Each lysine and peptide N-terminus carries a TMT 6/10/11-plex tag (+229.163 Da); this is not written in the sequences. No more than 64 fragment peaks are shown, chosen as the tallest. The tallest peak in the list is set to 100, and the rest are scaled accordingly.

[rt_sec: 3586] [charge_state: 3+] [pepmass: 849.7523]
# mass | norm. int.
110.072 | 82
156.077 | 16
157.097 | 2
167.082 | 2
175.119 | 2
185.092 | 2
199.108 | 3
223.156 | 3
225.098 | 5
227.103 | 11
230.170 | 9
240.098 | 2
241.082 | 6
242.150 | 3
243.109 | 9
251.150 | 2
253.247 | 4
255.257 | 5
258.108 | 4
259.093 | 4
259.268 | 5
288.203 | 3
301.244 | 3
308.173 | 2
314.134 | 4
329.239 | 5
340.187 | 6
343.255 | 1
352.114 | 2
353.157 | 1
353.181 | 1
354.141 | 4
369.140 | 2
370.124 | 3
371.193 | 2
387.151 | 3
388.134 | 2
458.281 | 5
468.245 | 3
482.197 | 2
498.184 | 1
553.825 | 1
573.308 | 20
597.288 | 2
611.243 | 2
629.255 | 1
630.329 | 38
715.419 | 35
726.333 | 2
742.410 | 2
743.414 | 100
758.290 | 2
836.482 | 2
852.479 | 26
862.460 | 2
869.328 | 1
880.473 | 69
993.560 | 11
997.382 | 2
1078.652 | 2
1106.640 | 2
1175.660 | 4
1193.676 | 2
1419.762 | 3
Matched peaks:
156.077: y(1)
243.109: y(2)
629.255: y(5)
758.290: y(6)
329.239: b(1)
458.281: b(2)
573.308: b(3)
630.329: b(4)
743.414: b(5)
880.473: b(6)
993.560: b(7)
1106.640: b(8)
553.825: b(8)^2
1193.676: b(9)
1419.762: b(11)
225.098: y(2)-H2O
353.157: y(3)-H2O
354.141: y(3)-NH3
482.197: y(4)-H2O
611.243: y(5)-H2O
869.328: y(7)-H2O
997.382: y(8)-H2O
862.460: b(6)-H2O
1175.660: b(9)-H2O
301.244: a(1)
715.419: a(5)
852.479: a(6)
1078.652: a(8)
157.097: SP-CO internal
167.082: SP-H2O internal
185.092: SP internal
199.108: PE-CO internal
223.156: LH-CO internal
227.103: PE internal
240.098: QE-H2O internal
241.082: EE-H2O internal
242.150: LQ internal
251.150: LH internal
258.108: QE internal
259.093: EE internal
308.173: GLH internal
314.134: SPE internal
340.187: PEL internal
353.181: ELQ-H2O internal
369.140: QEE-H2O internal
370.124: EEE-H2O internal
371.193: ELQ internal
387.151: QEE internal
388.134: EEE internal
468.245: PELQ internal
597.288: PELQE internal
726.333: PELQEE internal
110.072: H immonium
230.170: cleaved tag
Putative IDs:
#1 VEDGLHIISPELQEEEEQSH 0.99
Monoisotopic mass: 2546.2339 Da
Matched intensity: 95%
Backbone bonds with an ion: 14 of 19
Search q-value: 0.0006
Measured neutral mass: 2546.235 Da
Residues whose order the peaks leave open: P10-E11, L12-E14, E16-Q18

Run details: The sample was prepared from Lathyrus oleraceus subsp. oleraceus. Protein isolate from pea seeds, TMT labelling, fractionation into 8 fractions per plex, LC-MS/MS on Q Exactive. Sample details: material: seed protein isolate. The digesting enzyme was trypsin. MS used: Q Exactive.